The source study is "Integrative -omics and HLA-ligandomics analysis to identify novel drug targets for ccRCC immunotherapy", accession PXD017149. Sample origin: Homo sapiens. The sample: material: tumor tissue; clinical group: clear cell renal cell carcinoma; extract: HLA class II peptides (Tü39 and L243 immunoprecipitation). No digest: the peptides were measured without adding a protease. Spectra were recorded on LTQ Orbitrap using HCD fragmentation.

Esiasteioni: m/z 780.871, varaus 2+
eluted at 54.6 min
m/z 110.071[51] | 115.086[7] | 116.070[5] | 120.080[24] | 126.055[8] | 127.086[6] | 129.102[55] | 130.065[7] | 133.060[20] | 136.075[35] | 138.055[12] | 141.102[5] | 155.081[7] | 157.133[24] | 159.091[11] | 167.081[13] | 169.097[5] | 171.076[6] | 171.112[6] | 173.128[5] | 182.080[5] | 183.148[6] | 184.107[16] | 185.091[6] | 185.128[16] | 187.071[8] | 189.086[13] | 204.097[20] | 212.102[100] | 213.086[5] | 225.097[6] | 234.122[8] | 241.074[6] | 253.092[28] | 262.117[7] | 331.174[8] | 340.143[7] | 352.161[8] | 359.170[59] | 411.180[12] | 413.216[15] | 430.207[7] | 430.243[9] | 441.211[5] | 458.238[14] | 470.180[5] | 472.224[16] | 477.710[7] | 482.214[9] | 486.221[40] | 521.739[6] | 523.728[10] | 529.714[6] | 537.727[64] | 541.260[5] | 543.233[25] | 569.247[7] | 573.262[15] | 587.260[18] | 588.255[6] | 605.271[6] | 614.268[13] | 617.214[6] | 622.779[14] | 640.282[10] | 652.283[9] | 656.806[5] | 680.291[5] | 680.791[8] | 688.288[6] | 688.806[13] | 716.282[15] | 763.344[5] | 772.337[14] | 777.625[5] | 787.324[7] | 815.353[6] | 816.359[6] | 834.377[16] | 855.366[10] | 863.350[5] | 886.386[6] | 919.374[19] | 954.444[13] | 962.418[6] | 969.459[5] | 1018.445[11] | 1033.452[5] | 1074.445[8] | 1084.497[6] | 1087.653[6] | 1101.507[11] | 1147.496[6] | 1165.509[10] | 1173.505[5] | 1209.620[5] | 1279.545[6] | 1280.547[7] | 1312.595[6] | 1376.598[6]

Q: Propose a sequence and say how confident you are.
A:
  IAPNFVM(+15.99)SAAHCVAN (99%)

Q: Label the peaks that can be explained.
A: internal PNF (359.17), imm H (110.07), y5 (543.23), imm F (120.08), a2 (157.13), y2 (204.10), y1 (133.06), y9 (919.37), b2 (185.13), internal PNFV (458.24), y8 (772.34), y13^2 (688.81), y10-CH4SO (954.44), y6 (614.27), internal AHCV (411.18), y11-CH4SO (1101.51), y10 (1018.45), y11 (1165.51), y12^2 (640.28), y2-NH3 (187.07), y13-NH3^2 isotope (680.79), internal HCV (340.14), y12 isotope (1280.55), internal APNF (430.21), y13 (1376.60), y11-H2O (1147.50), y12 (1279.55), internal PNFVM(+15.99) (605.27), y13-CH4SO^2 (656.81), y13-NH3^2 (680.29)

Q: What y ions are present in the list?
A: y1, y2, y5, y6, y8, y9, y10, y11, y12 and y13.

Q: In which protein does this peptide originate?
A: Neutrophil elastase (ELANE, P08246), residues 60 to 74.

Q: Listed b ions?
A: b2.